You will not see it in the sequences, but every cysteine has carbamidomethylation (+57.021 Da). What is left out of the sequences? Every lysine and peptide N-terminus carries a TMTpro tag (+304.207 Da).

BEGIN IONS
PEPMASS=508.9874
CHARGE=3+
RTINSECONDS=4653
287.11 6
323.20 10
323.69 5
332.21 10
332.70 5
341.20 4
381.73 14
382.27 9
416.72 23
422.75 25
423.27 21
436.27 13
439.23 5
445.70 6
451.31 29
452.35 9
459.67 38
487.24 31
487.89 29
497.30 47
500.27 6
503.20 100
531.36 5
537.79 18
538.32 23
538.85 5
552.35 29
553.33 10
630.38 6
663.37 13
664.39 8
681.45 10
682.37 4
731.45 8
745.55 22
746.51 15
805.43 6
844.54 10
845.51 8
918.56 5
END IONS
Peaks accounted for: 451.31 (y1+), 552.35 (y2+), 681.45 (y3+), 341.20 (y3++), 497.30 (y6++), 531.36 (b2+), 630.38 (b3+), 745.55 (b4+), 844.54 (b5+), 422.75 (b5++), 487.24 (b6++), 537.79 (b7++), 663.37 (y3-H2O+), 381.73 (y4-H2O++), 439.23 (y5-H2O++), 503.20 (p-H2O+++), 452.35 (y1+ M+1), 553.33 (y2+ M+1), 682.37 (y3+ M+1)
Top candidate: LIVDVETK (very high)
PTMs: only the fixed ones
Intensity explained: 60%
Bonds covered: 6 of 7
Protein match: DNA-directed RNA polymerase subunit alpha (rpoA, A0A291QDG2)
Protein positions: 192-199
Order not fixed by the main ion series: L1-I2

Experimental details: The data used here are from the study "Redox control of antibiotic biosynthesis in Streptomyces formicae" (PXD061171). Origin (species): Streptomyces formicae. Conditions of this sample: material: whole-cell biomass; medium: SFM agar; time: 5 days growth. Protease: trypsin. Fragment spectra were generated by CID and measured on Orbitrap Eclipse. Fragment m/z values are accurate only to about 0.5.